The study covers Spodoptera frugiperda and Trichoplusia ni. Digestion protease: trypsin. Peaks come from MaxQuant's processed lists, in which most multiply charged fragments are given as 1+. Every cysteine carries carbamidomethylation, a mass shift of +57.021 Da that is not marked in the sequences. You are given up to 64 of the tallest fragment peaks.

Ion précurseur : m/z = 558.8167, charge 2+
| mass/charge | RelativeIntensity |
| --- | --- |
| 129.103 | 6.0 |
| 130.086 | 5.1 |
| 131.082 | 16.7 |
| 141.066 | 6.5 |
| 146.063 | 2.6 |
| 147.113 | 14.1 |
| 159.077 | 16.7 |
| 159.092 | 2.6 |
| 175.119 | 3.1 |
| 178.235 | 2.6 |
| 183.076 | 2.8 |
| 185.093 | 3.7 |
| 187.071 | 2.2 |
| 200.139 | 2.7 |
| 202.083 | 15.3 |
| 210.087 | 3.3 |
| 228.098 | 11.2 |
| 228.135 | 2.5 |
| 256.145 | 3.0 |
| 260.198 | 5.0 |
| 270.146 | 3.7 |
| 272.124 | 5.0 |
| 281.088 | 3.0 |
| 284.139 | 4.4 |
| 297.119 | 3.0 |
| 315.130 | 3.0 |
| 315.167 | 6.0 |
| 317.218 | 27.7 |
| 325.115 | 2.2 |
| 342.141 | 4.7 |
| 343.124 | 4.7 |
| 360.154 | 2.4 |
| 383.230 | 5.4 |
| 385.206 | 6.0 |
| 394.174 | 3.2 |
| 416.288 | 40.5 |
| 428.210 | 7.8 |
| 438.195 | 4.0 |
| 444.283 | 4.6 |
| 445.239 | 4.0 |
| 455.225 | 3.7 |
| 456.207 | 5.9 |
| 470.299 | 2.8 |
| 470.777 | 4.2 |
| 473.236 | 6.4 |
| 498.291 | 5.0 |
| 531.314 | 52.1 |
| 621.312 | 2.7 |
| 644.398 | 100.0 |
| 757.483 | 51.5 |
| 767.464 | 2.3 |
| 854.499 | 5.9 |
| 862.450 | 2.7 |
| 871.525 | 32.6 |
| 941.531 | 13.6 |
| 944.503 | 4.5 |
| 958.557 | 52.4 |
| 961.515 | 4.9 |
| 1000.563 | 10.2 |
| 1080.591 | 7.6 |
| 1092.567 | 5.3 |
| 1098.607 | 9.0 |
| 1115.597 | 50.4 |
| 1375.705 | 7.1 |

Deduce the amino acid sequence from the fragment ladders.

Charge 2+ and m/z 558.8167 put the neutral mass of the precursor at 1115.619 Da.

y series, C-terminal end first, starting from the mass of water plus a proton (19.018):
y1 147.113: +128.095 = K
y2 260.198: +113.085 = L/I
y3 317.218: +57.020 = G
y4 416.288: +99.070 = V
y5 531.314: +115.026 = D
y6 644.398: +113.084 = L/I
y7 757.483: +113.085 = L/I
y8 871.525: +114.042 = N
y9 958.557: +87.032 = S
Delta (MH+ - last y): 158.07 = perhaps A + S, or G + T (order unknown)

b series read N-terminus first; origin at a proton (1.007):
b2 159.077: +158.070 = perhaps A + S, or G + T (order unknown)
b4 360.154: +201.077 = perhaps N + S (order unknown)
b5 473.236: +113.082 = L/I

Partial sequence: (158.070 Da)SNLLDVGLK. I and L are not distinguished.

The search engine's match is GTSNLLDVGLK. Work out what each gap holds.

GT weighs 158.069, for the gap of 158.070.
Total: 1115.619 Da calculated, 1115.619 Da from the precursor.

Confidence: 0.99
Annotated peaks:
147.11,y1
260.20,y2
317.22,y3
416.29,y4
531.31,y5
644.40,y6
757.48,y7
871.53,y8
958.56,y9
159.08,b2
360.15,b4
473.24,b5
129.10,y1-H2O
130.09,y1-NH3
854.50,y8-NH3
941.53,y9-NH3
470.78,y9-H2O 2+
141.07,b2-H2O
228.10,b3-H2O
342.14,b4-H2O
343.12,b4-NH3
455.23,b5-H2O
456.21,b5-NH3
131.08,a2
445.24,a5
200.14,internal NL-CO
202.08,internal SN
228.14,internal NL
272.12,internal DVG
315.17,internal SNL
385.21,internal LDVG